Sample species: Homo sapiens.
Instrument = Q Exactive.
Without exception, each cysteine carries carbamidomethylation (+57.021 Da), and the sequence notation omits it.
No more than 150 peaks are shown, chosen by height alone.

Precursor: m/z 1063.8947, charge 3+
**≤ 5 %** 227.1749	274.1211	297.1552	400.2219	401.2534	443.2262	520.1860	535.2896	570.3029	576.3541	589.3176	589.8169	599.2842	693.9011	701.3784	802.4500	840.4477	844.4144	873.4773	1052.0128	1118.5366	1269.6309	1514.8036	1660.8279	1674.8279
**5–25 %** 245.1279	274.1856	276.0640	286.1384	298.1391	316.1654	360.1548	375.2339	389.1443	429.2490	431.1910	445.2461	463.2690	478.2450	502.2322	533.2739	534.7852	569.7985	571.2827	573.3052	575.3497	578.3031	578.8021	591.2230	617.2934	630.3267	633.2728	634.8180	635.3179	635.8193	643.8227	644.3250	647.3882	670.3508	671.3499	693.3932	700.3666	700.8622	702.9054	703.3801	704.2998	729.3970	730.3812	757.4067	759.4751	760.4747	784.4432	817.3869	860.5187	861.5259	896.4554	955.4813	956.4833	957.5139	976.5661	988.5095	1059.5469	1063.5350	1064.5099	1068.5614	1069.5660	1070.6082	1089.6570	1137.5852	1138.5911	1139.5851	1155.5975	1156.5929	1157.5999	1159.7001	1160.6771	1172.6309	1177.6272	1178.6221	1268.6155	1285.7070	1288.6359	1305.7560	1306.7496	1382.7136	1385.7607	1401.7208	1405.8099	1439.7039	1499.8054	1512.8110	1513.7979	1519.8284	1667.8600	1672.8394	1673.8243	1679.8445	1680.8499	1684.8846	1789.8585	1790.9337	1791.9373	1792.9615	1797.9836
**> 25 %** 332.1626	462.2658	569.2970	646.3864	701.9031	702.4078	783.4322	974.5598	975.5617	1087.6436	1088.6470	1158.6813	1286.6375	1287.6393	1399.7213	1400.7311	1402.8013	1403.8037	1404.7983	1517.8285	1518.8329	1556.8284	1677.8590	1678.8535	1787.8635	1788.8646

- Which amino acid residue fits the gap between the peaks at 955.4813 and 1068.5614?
  The residue matching the gap of 113.0801 is leucine or isoleucine (L/I), residue mass 113.0841.

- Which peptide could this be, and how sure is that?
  {"KGQEQVLGDLSMILCDPFAINTLALSTVR": "firm"}

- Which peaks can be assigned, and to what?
  y2 = 274.19; y3 = 375.23; y4 = 462.27; y5 = 575.35; y6 = 646.39; y7 = 759.48; y8 = 860.52; y9 = 974.56; y10 = 1087.64; y11 = 1158.68; y12 = 1305.76; y13 = 1402.80; y13^2 = 701.90; y14 = 1517.83; y15 = 1677.86; y16 = 1790.93; b4 = 443.23; b5 = 571.28; b6 = 670.35; b7 = 783.43; b8 = 840.45; b9 = 955.48; b9^2 = 478.25; b10 = 1068.56; b10^2 = 534.79; b11 = 1155.60; b11^2 = 578.30; b12 = 1286.64; b12^2 = 643.82; b13 = 1399.72; b13^2 = 700.37; b14 = 1512.81; b15 = 1672.84; b16 = 1787.86; b19^2 = 1052.01; y10-17 = 1070.61; y13-17^2 = 693.39; y14-18 = 1499.81; y15-17 = 1660.83; b3-17 = 297.16; b11-18 = 1137.59; b11-18^2 = 569.30; b12-18 = 1268.62; b12-18^2 = 634.82; internal IL = 227.17; internal MI = 245.13; internal LC = 274.12; internal CD = 276.06; internal LGD = 286.14; internal PFA = 316.17; internal LSM = 332.16; internal DPF = 360.15; internal LCD = 389.14; internal AINT = 400.22; internal PFAI = 429.25; internal DPFA = 431.19; internal LSMI = 445.25; internal ILCD = 502.23; internal CDPF = 520.19; y4 M+1 = 463.27; b10^2 M+1 = 535.29; b11-18^2 M+1 = 569.80; b11-18^2 M+2 = 570.30; y5 M+1 = 576.35; b11^2 M+1 = 578.80; b12-18^2 M+1 = 635.32; b12-18^2 M+2 = 635.82; b12^2 M+1 = 644.33; y6 M+1 = 647.39; b6 M+1 = 671.35; y13-17^2 M+1 = 693.90; b13^2 M+1 = 700.86; y13^2 M+1 = 702.41; y13^2 M+2 = 702.91; y7 M+1 = 760.47; b7 M+1 = 784.44; y8 M+1 = 861.53; b9 M+1 = 956.48; y9 M+1 = 975.56; y9 M+2 = 976.57; b10 M+1 = 1069.57; y10 M+1 = 1088.65; y10 M+2 = 1089.66; b11-18 M+1 = 1138.59; b11-18 M+2 = 1139.59; b11 M+1 = 1156.59; b11 M+2 = 1157.60; y11 M+1 = 1159.70; b12-18 M+1 = 1269.63; b12 M+1 = 1287.64; b12 M+2 = 1288.64; y12 M+1 = 1306.75; y13 M+1 = 1403.80; y13 M+2 = 1404.80; y13 M+3 = 1405.81; b14 M+1 = 1513.80; b14 M+2 = 1514.80; y14 M+1 = 1518.83; y14 M+2 = 1519.83; b15 M+1 = 1673.82; b15 M+2 = 1674.83; y15 M+1 = 1678.85; y15 M+2 = 1679.84; y15 M+3 = 1680.85; b16 M+1 = 1788.86; b16 M+2 = 1789.86; y16 M+1 = 1791.94; y16 M+2 = 1792.96

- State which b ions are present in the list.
  b4, b5, b6, b7, b8, b9, b10, b11, b12, b13, b14, b15, b16 and b19.

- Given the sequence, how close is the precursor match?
  The expected m/z is 1063.8931, making the error +1.5 ppm.

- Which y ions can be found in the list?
  y2, y3, y4, y5, y6, y7, y8, y9, y10, y11, y12, y13, y14, y15 and y16.